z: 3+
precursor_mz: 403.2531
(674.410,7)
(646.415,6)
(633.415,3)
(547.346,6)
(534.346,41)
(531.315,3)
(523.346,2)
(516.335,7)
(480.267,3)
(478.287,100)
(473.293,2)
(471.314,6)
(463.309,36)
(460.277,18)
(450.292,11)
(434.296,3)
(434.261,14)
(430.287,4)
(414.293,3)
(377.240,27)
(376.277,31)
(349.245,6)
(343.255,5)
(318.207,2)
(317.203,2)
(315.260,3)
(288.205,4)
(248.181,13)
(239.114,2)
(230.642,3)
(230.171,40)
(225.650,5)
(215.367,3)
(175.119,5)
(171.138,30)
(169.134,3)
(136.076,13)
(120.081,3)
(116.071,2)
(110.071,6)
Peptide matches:
- [+229.1629]-FTPVASK[+229.1629]	confident
Elemental formula: C51[13C]8H96N10[15N]2O14 | Precursor error: -0.3 ppm | Intensity explained: 71% | Species: Homo sapiens
Matched peaks: [(478.287, "b2"), (534.346, "y3"), (230.171, "cleaved tag"), (463.309, "y2"), (376.277, "y1"), (377.240, "b1"), (460.277, "b2-H2O"), (450.292, "a2"), (674.410, "b4"), (516.335, "y3-H2O"), (547.346, "a3"), (646.415, "a4"), (349.245, "a1"), (120.081, "imm. F"), (633.415, "y4")]

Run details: Biological source: Homo sapiens. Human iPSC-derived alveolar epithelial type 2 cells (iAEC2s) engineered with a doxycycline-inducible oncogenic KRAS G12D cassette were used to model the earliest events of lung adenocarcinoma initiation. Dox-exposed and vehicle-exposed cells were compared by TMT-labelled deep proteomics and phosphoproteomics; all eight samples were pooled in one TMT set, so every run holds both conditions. The sample: strain: iPSC line with NKX2-1 GFP and SFTPC tdTomato reporters; material: iPSC-derived alveolar epithelial type 2 cells; genotype: doxycycline-inducible KRAS G12D in AAVS1; extract: whole proteome; tmt mix: doxycycline vs vehicle. The protease used was trypsin. Source instrument: Q Exactive HF-X. The peak lists were processed by MaxQuant, which moves fragments of known charge to their 1+ m/z.